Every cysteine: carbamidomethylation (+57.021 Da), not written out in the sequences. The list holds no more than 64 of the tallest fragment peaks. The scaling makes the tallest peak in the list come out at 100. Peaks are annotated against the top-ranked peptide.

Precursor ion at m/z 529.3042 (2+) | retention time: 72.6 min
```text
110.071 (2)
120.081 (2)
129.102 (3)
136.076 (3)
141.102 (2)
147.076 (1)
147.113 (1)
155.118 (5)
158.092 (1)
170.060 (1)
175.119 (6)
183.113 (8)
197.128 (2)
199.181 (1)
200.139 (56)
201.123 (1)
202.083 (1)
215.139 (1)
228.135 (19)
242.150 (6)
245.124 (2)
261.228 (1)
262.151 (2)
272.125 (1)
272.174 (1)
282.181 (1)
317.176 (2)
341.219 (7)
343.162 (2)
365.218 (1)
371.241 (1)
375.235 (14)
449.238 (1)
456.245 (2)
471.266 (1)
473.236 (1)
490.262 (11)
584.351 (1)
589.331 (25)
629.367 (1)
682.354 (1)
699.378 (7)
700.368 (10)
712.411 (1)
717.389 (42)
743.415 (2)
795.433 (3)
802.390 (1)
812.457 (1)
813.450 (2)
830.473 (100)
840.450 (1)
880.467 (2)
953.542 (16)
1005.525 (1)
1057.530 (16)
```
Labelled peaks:
830.47 y_7
200.14 a_2
717.39 y_6
589.33 y_5
228.14 b_2
375.24 y_3
490.26 y_4
700.37 y_6-17
183.11 internal-LS-18
699.38 y_6-18
341.22 b_3
175.12 y_1
242.15 internal-LQ
813.45 y_7-17
262.15 y_2
245.12 y_2-17
343.16 internal-QVD
456.25 internal-LQVD
812.46 y_7-18
201.12 internal-LS
473.24 y_4-17
158.09 y_1-17
Top hit: NILQVDLSR - 99%
Modifications: none | Theoretical neutral mass: 1056.5928 Da | Precursor mass error: +1.0 ppm | Explained intensity: 79% | Bond coverage: 7 of 8 | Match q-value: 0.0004 | Protein match: Protein kinase domain-containing protein (g.16810, A0A1B6EMR9) | Neutral mass: 1056.594 Da | Residues whose order the peaks leave open: N1-I2

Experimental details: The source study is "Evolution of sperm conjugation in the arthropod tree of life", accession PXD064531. Conditions of this sample: organism: Cuerna striata; material: spermatostyles (pooled from several males); extract: SDS-PAGE gel slice, in-gel tryptic digest; fraction: gel slice 4. The digesting enzyme was trypsin. Source instrument: Orbitrap Fusion Lumos.